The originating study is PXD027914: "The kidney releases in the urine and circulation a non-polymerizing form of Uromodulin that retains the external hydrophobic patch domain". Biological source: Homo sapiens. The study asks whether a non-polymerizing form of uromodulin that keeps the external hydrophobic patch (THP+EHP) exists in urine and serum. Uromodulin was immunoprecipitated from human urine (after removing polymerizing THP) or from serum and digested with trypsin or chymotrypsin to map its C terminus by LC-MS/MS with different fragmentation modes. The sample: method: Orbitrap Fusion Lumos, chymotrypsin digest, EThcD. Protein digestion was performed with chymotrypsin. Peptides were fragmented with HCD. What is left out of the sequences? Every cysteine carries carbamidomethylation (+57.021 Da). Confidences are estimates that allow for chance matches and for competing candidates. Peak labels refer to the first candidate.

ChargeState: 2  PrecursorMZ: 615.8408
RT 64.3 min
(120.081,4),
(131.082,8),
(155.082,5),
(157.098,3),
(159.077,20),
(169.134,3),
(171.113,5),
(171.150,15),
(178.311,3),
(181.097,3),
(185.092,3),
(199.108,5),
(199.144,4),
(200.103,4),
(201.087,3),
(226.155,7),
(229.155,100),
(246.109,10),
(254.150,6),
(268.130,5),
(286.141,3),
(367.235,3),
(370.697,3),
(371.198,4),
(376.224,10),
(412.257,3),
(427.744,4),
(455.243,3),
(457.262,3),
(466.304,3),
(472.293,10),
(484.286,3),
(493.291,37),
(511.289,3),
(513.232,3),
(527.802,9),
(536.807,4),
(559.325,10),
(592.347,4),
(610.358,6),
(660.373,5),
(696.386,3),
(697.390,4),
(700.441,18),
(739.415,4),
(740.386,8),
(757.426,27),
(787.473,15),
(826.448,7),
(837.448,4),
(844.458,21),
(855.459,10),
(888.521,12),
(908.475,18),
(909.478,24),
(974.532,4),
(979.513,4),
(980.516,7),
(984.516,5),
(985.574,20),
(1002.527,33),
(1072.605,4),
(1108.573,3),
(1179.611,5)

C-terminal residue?
Leucine or isoleucine [L/I].

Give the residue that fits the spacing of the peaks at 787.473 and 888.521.
The step is 101.048; threonine (T) has residue mass 101.048 and matches it.

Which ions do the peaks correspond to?
229.155 y2, 376.224 y3, 700.441 y6, 787.473 y7, 888.521 y8, 985.574 y9, 493.291 y9²⁺, 1072.605 y10, 536.807 y10²⁺, 159.077 b2, 246.109 b3, 855.459 b9, 1002.527 b10, 484.286 y9-H2O²⁺, 527.802 y10-H2O²⁺, 513.232 b6-H2O, 837.448 b9-H2O, 984.516 b10-H2O, 131.082 a2, 974.532 a10, 157.098 internal SP-CO, 171.113 internal PT-CO, 181.097 internal PT-H2O, 185.092 internal SP, 199.108 internal PT, 226.155 internal PK, 268.130 internal SPT-H2O, 286.141 internal SPT, 412.257 internal SPKV, 472.293 internal PKVF, 511.289 internal PTSPK, 610.358 internal PTSPKV, 120.081 imm(F)

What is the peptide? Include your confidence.
SASPTSPKVFPL (very high, 99%)

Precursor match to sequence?
By calculation the m/z is 615.8401, which means an error of +1.2 ppm.